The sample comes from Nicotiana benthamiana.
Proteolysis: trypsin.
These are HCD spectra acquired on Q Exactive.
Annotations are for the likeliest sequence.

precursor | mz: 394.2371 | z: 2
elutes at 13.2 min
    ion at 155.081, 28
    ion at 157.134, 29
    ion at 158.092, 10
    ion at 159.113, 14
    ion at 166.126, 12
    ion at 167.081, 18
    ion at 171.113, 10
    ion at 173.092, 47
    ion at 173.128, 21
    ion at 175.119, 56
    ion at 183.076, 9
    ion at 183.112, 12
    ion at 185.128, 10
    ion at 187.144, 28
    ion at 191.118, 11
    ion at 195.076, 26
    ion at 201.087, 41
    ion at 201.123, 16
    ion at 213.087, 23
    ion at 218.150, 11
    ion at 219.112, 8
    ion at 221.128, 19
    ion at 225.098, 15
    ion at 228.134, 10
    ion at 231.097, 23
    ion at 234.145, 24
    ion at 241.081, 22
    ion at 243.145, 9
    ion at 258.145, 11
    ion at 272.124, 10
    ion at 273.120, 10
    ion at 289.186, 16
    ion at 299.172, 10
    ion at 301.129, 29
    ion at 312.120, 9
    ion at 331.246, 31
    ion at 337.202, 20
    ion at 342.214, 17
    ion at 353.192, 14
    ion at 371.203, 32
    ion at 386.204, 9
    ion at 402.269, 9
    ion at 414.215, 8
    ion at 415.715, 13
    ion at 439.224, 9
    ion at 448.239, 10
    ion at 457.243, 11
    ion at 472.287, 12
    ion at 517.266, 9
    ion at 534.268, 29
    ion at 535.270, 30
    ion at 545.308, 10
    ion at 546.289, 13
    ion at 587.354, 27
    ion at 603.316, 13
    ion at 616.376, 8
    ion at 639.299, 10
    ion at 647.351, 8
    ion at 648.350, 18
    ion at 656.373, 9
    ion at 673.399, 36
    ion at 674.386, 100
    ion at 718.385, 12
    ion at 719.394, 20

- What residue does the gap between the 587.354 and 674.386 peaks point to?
  Delta = 87.032; match: serine (S) (residue mass 87.032).

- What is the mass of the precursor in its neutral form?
  Applying (m/z − 1.00728) × 2 yields 786.460 Da.

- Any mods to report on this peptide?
  No, nothing to report.

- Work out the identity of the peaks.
  218.150 y2, 289.186 y3, 402.269 y4, 587.354 y6, 674.386 y7, 201.123 b2, 386.204 b4, 656.373 y7-H2O, 183.112 b2-H2O, 173.128 a2

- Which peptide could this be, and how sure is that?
  1. ISANIAAK (95%)
Likely co-fragmented peptide: EEAEALYHSK (3+, m/z 392.86): 234.145 y2, 371.203 y3, 534.268 y4, 647.351 y5, 718.385 y6